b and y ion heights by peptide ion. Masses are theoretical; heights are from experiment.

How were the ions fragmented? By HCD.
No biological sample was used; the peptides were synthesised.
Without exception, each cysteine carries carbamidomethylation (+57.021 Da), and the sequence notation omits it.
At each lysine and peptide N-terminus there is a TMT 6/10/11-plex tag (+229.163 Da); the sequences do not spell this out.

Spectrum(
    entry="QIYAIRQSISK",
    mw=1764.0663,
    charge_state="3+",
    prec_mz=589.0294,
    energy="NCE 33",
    mz_array=[358.229, 376.276, 463.308, 471.313, 474.295, 487.803, 551.832, 576.392, 634.376, 647.888, 663.424, 704.430, 705.413, 791.482, 818.497],
    intensity_array=[47, 41, 84, 28, 8, 52, 9, 30, 30, 34, 39, 43, 100, 37, 28],
    ion=["b1", "y1", "y2", "b2", "y6++", "b6++", "b7++", "y3", "b3", "y9++", "y4", "y10++", "b4", "y5", "b5"]
)

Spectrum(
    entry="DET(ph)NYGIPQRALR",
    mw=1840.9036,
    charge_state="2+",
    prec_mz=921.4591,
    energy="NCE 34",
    mz_array=[175.119, 288.203, 345.197, 474.240, 594.336, 740.453, 749.364, 834.403, 910.558, 932.360, 1102.466, 1187.664],
    intensity_array=[54, 9, 100, 46, 14, 59, 27, 19, 17, 7, 12, 18],
    ion=["y1", "y2", "b1", "b2", "y10++", "y6", "y12++", "b12++", "y8", "b5", "b7", "y10"]
)

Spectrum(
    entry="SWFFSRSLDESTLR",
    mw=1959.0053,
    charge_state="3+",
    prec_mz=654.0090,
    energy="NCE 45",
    mz_array=[175.119, 288.203, 317.202, 389.251, 476.283, 503.282, 520.779, 564.295, 605.325, 650.350, 678.351, 720.352, 729.373, 742.872, 797.418, 833.436, 884.450, 920.468],
    intensity_array=[100, 10, 41, 5, 29, 53, 7, 5, 48, 54, 49, 20, 4, 11, 19, 14, 9, 24],
    ion=["y1", "y2", "b1", "y3", "y4", "b2", "b6++", "b7++", "y5", "b3", "b9++", "y6", "y12++", "b10++", "b4", "y7", "b5", "y8"]
)

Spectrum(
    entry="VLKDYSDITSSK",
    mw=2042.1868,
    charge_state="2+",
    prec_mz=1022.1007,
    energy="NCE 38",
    mz_array=[329.239, 376.276, 442.323, 463.308, 550.340, 640.369, 651.387, 696.911, 747.434, 764.472, 799.581, 801.443, 857.985, 879.498, 914.608, 966.531, 1077.671, 1129.594, 1164.703, 1244.621, 1279.730, 1392.814, 1493.862, 1601.879, 1714.963],
    intensity_array=[63, 48, 34, 37, 44, 27, 51, 4, 6, 76, 32, 10, 34, 16, 100, 22, 15, 50, 4, 24, 72, 15, 7, 9, 7],
    ion=["b1", "y1", "b2", "y2", "y3", "b7++", "y4", "b8++", "b9++", "y5", "b3", "y10++", "y11++", "y6", "b4", "y7", "b5", "y8", "b6", "y9", "b7", "b8", "b9", "y10", "y11"]
)

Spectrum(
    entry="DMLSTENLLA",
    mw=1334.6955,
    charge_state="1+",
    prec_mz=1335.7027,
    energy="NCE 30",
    mz_array=[345.197, 476.238, 589.322, 676.354, 777.401, 906.444, 1020.487, 1133.571, 1246.655],
    intensity_array=[13, 14, 32, 28, 20, 39, 61, 100, 72],
    ion=["b1", "b2", "b3", "b4", "b5", "b6", "b7", "b8", "b9"]
)

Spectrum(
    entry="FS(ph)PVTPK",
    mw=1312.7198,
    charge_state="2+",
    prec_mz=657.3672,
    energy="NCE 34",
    mz_array=[376.276, 377.239, 473.328, 544.237, 574.376, 673.445, 740.358, 770.497],
    intensity_array=[15, 30, 100, 18, 23, 3, 2, 46],
    ion=["y1", "b1", "y2", "b2", "y3", "y4", "b4", "y5"]
)

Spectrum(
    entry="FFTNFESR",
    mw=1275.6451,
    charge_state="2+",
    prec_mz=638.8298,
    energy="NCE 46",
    mz_array=[175.119, 262.151, 377.239, 391.194, 524.307, 538.262, 625.355, 652.305, 739.398, 753.353, 886.466, 900.421, 1015.509],
    intensity_array=[74, 100, 79, 4, 51, 11, 41, 9, 56, 7, 6, 9, 2],
    ion=["y1", "y2", "b1", "y3", "b2", "y4", "b3", "y5", "b4", "y6", "b5", "y7", "b6"]
)

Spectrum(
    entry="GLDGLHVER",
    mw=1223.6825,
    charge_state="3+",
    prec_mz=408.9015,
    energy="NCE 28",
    mz_array=[175.119, 270.648, 287.192, 304.162, 327.190, 355.701, 400.276, 411.737, 413.214, 461.271, 469.756, 515.303, 525.793, 540.289, 572.324, 653.373, 685.408, 710.394, 825.421],
    intensity_array=[17, 100, 2, 19, 4, 30, 9, 18, 3, 2, 1, 46, 3, 48, 61, 1, 47, 3, 2],
    ion=["y1", "y4++", "b1", "y2", "y5++", "y6++", "b2", "b6++", "y7++", "b7++", "y8++", "b3", "b8++", "y4", "b4", "y5", "b5", "y6", "y7"]
)